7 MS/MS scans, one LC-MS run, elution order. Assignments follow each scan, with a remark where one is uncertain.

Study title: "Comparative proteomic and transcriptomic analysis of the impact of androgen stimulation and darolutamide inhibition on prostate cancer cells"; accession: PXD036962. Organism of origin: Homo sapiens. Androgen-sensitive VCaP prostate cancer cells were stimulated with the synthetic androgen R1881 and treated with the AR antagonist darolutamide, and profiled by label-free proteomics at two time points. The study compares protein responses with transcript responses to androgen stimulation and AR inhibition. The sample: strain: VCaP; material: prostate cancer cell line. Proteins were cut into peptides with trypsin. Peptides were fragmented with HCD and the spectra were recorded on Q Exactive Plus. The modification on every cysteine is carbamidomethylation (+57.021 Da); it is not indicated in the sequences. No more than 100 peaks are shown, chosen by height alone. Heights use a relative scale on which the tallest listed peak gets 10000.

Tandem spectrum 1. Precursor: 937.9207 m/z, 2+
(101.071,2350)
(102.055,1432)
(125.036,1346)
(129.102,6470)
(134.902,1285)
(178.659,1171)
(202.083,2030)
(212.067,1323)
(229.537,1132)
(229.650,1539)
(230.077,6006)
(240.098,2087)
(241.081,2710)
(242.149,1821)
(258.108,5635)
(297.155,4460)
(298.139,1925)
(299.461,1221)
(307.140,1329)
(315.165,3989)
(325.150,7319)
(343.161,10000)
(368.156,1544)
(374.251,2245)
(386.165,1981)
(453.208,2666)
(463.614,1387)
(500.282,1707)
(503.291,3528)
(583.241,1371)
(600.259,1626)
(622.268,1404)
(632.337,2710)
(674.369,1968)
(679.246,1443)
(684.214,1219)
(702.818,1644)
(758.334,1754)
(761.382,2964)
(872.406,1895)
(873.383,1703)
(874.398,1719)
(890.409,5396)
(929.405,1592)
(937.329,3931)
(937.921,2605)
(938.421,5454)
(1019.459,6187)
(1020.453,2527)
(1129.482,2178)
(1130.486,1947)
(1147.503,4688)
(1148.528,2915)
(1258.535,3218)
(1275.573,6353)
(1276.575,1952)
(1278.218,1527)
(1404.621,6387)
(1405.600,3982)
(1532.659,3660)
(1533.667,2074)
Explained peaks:
y3: 374.25
y4: 503.29
y5: 632.34
y6: 761.38
y7: 890.41
y8: 1019.46
y9: 1147.50
y10: 1275.57
y11: 1404.62
y11++: 702.82
y12: 1532.66
b2: 230.08
b3: 343.16
b5: 600.26
y1-H2O: 129.10
y7-H2O: 872.41
y7-NH3: 873.38
y10-NH3: 1258.54
y12-NH3++: 758.33
b2-H2O: 212.07
b3-H2O: 325.15
b4-H2O: 453.21
b5-NH3: 583.24
a2: 202.08
a3: 315.17
precursor-NH3++: 929.41
precursor++: 937.92
internal QE-H2O: 240.10
internal LQ: 242.15
internal QE: 258.11
internal QEQ-H2O: 368.16
internal QEQ: 386.17
Imm-Q: 101.07
Imm-E: 102.06
precursor++ iso1: 938.42
y8 iso1: 1020.45
y10 iso1: 1276.58
y12 iso1: 1533.67
Sequence: (fo)-NSLQEQQEEEEEARK 80%; something unlisted 20%

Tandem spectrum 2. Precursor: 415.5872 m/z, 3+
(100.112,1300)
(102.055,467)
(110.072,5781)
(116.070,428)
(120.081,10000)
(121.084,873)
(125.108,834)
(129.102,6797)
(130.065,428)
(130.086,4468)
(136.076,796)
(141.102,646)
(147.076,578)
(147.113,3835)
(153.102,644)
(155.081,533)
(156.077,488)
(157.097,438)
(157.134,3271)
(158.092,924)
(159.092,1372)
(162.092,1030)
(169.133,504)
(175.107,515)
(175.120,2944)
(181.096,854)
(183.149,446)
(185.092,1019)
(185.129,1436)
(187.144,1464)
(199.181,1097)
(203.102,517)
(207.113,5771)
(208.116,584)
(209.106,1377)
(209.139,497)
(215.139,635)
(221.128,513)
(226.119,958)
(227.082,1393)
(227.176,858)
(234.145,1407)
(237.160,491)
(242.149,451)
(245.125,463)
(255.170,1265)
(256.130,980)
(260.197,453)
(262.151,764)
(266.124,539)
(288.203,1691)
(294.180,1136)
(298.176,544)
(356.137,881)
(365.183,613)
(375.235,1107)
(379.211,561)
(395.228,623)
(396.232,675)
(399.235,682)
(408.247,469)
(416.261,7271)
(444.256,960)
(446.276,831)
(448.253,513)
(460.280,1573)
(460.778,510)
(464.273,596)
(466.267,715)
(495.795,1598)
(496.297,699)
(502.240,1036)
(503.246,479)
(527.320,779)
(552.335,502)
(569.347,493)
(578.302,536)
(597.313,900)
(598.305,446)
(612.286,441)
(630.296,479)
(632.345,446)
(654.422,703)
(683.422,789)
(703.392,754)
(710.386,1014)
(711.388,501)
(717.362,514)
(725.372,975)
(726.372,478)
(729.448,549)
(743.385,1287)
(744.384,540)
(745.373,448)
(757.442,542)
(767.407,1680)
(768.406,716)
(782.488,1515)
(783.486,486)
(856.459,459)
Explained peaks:
y1: 147.11
y2: 234.15
y5: 527.32
y6: 683.42
y7: 782.49
y8++: 460.28
y9++: 495.80
y10++: 552.34
b2: 255.17
b7++: 408.25
y1-H2O: 129.10
y1-NH3: 130.09
b2-H2O: 237.16
a2: 227.18
internal PPV: 294.18
internal AHVR: 464.27
Imm-H: 110.07
y8++ iso1: 460.78
y9++ iso1: 496.30
y7 iso1: 783.49
Sequence: (fo)-LLAHVRPPVSK 85%; something unlisted 15%
PTMs: formylation on the N-terminus; Theoretical neutral mass: 1243.7401 Da; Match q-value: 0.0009

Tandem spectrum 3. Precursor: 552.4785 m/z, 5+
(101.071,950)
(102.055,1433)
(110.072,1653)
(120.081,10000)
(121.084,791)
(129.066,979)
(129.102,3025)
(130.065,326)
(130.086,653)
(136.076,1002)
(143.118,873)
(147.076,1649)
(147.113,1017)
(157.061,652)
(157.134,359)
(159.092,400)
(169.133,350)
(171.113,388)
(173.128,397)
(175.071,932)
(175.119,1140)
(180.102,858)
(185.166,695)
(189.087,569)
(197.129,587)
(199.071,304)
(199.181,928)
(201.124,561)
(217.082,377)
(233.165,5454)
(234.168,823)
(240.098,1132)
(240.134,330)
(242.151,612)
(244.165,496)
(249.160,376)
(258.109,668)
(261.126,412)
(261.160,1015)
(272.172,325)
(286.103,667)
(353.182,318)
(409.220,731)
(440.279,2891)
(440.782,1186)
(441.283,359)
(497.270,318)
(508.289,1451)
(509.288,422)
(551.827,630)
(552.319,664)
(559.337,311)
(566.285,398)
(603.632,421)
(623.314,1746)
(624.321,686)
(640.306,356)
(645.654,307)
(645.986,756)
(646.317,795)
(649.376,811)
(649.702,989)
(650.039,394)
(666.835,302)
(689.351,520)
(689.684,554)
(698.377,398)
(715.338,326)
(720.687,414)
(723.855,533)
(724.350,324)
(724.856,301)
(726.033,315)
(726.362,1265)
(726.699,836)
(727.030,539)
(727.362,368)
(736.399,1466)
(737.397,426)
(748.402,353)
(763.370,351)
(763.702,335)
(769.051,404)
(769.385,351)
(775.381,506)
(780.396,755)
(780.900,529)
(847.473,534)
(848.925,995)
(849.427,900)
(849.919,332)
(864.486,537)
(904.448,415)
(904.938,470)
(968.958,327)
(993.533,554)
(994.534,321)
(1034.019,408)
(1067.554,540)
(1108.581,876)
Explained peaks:
y1: 175.12
y3: 409.22
y4: 508.29
y5: 623.31
y6: 736.40
y7: 864.49
y8: 993.53
y8++: 497.27
y11++: 666.84
y12++: 723.86
y13++: 780.40
y14++: 848.93
y14+++: 566.29
y17+++: 689.35
b2: 261.16
y7-NH3: 847.47
y12-NH3++: 715.34
y15-NH3++: 904.45
a2: 233.17
internal SS-CO: 147.08
internal SS-H2O: 157.06
internal IS-CO: 173.13
internal SS: 175.07
internal SE-CO: 189.09
internal SE-H2O: 199.07
internal IS: 201.12
internal SE: 217.08
internal EQ-H2O: 240.10
internal QL: 242.15
internal EQ: 258.11
Imm-Q: 101.07
Imm-E: 102.06
Imm-H: 110.07
Imm-F: 120.08
Imm-F iso1: 121.08
a2 iso1: 234.17
y4 iso1: 509.29
y5 iso1: 624.32
y17+++ iso1: 689.68
y12++ iso1: 724.35
y12++ iso2: 724.86
y6 iso1: 737.40
y13++ iso1: 780.90
y14++ iso1: 849.43
y8 iso1: 994.53
Sequence: FISSEQLQQHLNSHDEKLDVFSR picked at isotope +1 98%
PTMs: none; Theoretical neutral mass: 2756.3518 Da; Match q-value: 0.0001

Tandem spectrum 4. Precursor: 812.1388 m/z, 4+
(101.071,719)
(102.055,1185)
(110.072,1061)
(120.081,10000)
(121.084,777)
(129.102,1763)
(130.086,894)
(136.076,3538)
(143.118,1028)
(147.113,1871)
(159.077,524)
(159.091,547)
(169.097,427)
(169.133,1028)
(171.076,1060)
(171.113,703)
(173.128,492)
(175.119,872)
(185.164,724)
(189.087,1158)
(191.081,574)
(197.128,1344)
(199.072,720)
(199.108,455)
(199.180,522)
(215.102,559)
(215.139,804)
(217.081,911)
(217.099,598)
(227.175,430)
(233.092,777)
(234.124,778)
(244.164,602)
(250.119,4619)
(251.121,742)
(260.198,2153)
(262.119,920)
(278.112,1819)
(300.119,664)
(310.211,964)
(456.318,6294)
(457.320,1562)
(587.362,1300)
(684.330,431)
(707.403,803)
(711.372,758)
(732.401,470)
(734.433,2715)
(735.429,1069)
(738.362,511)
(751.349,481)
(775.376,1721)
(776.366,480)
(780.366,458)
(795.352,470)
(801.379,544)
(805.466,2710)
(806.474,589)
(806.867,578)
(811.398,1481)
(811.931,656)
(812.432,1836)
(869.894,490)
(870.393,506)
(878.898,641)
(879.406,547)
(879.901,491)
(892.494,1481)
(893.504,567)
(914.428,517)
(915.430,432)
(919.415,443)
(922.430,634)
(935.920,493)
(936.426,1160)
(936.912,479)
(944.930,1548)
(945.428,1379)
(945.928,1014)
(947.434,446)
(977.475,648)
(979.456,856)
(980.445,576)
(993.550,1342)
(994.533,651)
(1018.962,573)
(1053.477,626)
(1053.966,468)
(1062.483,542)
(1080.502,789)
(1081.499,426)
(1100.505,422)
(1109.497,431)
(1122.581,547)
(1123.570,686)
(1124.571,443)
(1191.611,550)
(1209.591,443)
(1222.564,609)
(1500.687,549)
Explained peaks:
y1: 147.11
y2: 260.20
y4: 456.32
y5: 587.36
y6: 734.43
y7: 805.47
y8: 892.49
y9: 993.55
y10: 1122.58
b2: 278.11
b17++: 944.93
b20+++: 751.35
y1-H2O: 129.10
y1-NH3: 130.09
y11-H2O: 1191.61
y17-NH3++: 914.43
b16-H2O++: 878.90
b17-H2O++: 935.92
b17-NH3++: 936.43
b19-NH3++: 1053.48
a2: 250.12
internal GL-CO: 143.12
internal SA: 159.08
internal PV-CO: 169.13
internal ST-H2O: 171.08
internal GL: 171.11
internal ST: 189.09
internal PV: 197.13
internal SE-H2O: 199.07
internal LT: 215.14
internal SE: 217.08
internal NF-CO: 234.12
internal NF: 262.12
internal PVL: 310.21
Imm-E: 102.06
Imm-H: 110.07
Imm-F: 120.08
Imm-Y: 136.08
Imm-F iso1: 121.08
a2 iso1: 251.12
y4 iso1: 457.32
y7 iso1: 806.47
b16-H2O++ iso1: 879.41
b16-H2O++ iso2: 879.90
y8 iso1: 893.50
b17++ iso1: 945.43
b17++ iso2: 945.93
Sequence: NYSEGLTM(ox)HTHIVSTSNFSETSAFMPVLK picked at isotope +1 90%
PTMs: oxidation on M8; Theoretical neutral mass: 3243.5217 Da; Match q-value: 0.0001

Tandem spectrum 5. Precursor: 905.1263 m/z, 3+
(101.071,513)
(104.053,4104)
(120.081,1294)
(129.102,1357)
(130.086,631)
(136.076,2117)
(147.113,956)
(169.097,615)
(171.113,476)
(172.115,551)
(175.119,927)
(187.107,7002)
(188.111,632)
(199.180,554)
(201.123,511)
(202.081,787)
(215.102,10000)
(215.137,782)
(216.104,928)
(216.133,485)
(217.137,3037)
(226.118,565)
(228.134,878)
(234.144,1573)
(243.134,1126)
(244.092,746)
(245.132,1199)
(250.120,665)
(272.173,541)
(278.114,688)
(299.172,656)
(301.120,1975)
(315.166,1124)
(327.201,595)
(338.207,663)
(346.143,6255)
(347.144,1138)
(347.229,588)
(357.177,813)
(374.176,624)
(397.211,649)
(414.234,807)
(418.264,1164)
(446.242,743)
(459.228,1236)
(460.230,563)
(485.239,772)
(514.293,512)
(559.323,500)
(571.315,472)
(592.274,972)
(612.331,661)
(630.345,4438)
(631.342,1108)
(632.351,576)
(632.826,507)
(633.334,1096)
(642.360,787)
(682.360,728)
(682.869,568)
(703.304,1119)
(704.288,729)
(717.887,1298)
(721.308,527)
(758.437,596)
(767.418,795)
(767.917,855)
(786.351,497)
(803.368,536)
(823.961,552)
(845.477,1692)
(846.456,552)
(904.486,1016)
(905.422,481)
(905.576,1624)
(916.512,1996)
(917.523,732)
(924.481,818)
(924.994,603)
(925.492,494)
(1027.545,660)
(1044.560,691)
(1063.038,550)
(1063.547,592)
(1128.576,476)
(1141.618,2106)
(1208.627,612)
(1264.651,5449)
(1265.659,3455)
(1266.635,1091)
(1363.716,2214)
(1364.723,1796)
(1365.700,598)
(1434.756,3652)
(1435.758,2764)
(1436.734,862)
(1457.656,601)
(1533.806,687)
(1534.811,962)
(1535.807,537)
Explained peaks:
y1: 147.11
y2: 234.14
y3: 347.23
y4: 418.26
y6: 630.35
y7: 758.44
y8: 845.48
y9: 916.51
y10: 1044.56
y12: 1264.65
y12++: 632.83
y13: 1363.72
y13++: 682.36
y14: 1434.76
y14++: 717.89
y15: 1533.81
y15++: 767.42
y16++: 823.96
y18++: 924.48
y20++: 1063.04
b2: 215.10
b3: 346.14
b4: 459.23
y1-H2O: 129.10
y1-NH3: 130.09
y2-H2O: 216.13
y4-NH3++: 201.12
y6-H2O: 612.33
y8-H2O++: 414.23
y10-NH3: 1027.55
a2: 187.11
internal VA: 171.11
internal SN: 202.08
internal LE-CO: 215.14
internal ML-CO: 217.14
internal NL: 228.13
internal LE: 243.13
internal EN: 244.09
internal ML: 245.13
internal NY-CO: 250.12
internal NY: 278.11
internal SNL: 315.17
internal NLV: 327.20
internal LEN: 357.18
internal MLE: 374.18
Imm-Q: 101.07
Imm-M: 104.05
Imm-Y: 136.08
a2 iso1: 188.11
b2 iso1: 216.10
b3 iso1: 347.14
b4 iso1: 460.23
y15++ iso1: 767.92
y9 iso1: 917.52
y20++ iso1: 1063.55
y12 iso1: 1265.66
y13 iso1: 1364.72
y14 iso1: 1435.76
y15 iso1: 1534.81
y15 iso2: 1535.81
Sequence: DVMLENYSNLVAVGYQASKPDALSK picked at isotope +1 95%
PTMs: none; Theoretical neutral mass: 2711.3476 Da; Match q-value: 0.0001

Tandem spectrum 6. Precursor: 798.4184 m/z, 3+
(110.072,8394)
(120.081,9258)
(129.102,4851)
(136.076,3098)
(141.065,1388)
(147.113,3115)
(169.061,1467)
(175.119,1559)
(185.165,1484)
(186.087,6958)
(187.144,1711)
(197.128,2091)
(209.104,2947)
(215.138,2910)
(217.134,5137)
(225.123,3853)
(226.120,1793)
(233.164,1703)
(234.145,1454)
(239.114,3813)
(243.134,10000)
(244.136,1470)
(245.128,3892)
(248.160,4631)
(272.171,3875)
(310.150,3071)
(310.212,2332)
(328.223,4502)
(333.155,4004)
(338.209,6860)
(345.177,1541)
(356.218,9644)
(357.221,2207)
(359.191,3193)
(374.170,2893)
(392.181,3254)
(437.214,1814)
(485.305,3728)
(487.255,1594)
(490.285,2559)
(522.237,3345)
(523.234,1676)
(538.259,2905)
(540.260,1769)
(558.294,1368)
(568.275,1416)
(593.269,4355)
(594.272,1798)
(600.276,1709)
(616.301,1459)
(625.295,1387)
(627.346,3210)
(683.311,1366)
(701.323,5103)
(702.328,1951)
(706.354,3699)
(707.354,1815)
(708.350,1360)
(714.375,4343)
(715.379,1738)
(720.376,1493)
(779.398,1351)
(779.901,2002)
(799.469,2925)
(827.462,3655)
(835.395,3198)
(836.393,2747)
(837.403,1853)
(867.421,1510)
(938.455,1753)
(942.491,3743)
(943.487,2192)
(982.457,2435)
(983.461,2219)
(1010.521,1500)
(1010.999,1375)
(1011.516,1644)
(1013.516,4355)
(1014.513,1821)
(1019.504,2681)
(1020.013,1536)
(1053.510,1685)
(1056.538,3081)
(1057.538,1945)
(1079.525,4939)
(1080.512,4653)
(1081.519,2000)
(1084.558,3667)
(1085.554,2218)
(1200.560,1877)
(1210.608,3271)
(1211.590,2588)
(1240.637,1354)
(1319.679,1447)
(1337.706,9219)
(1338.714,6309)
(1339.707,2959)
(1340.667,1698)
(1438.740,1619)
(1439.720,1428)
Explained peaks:
y1: 147.11
y2: 248.16
y4: 490.29
y5: 627.35
y6: 714.38
y7: 827.46
y8: 942.49
y9: 1013.52
y10: 1084.56
y12: 1240.64
y13: 1337.71
y14: 1438.74
y19++: 1019.50
b2: 243.13
b3: 356.22
b9: 1056.54
b11: 1210.61
y1-H2O: 129.10
y3-H2O: 359.19
y13-H2O: 1319.68
y15-H2O++: 779.40
y15-NH3++: 779.90
y19-H2O++: 1010.52
y19-NH3++: 1011.00
b2-H2O: 225.12
b3-H2O: 338.21
b5-H2O: 616.30
a2: 215.14
a3: 328.22
internal AH: 209.10
internal HT: 239.11
internal AHT: 310.15
internal LYD: 392.18
internal DIAH: 437.21
Imm-H: 110.07
Imm-Y: 136.08
b2 iso1: 244.14
b3 iso1: 357.22
y6 iso1: 715.38
y8 iso1: 943.49
y9 iso1: 1014.51
y19++ iso1: 1020.01
b9 iso1: 1057.54
y10 iso1: 1085.55
y13 iso1: 1338.71
y13 iso2: 1339.71
Sequence: (fo)-LTLYDIAHTPGVAADLSHIETK 85%; something unlisted 15%
PTMs: formylation on the N-terminus; Theoretical neutral mass: 2392.2274 Da; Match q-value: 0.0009

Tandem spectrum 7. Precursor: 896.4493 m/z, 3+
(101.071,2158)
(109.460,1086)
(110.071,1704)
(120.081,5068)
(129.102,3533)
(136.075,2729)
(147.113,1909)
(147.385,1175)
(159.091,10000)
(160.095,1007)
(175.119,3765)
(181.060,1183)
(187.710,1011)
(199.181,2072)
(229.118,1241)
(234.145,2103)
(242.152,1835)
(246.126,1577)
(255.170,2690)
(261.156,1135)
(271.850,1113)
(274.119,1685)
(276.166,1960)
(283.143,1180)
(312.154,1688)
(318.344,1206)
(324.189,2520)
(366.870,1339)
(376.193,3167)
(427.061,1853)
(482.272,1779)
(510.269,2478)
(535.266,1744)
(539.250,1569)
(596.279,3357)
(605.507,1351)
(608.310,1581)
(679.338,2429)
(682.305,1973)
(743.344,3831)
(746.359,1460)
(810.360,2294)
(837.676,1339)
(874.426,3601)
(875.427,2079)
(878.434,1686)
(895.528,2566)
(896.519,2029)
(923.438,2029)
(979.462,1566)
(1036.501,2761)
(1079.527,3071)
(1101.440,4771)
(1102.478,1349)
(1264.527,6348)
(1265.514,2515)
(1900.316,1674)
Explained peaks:
y1: 175.12
y2: 276.17
y4: 535.27
y5: 682.31
y6: 810.36
y7: 923.44
y9: 1079.53
b5: 608.31
b6: 679.34
b8: 878.43
b10: 1036.50
y6-CH4SO: 746.36
y10-NH3++: 596.28
Imm-Q: 101.07
Imm-H: 110.07
Sequence: HEDLLAQATGIESLEGVLQM(ox)MQTR picked at isotope +1 85%; something unlisted 15%
PTMs: oxidation on M20; Theoretical neutral mass: 2685.3102 Da; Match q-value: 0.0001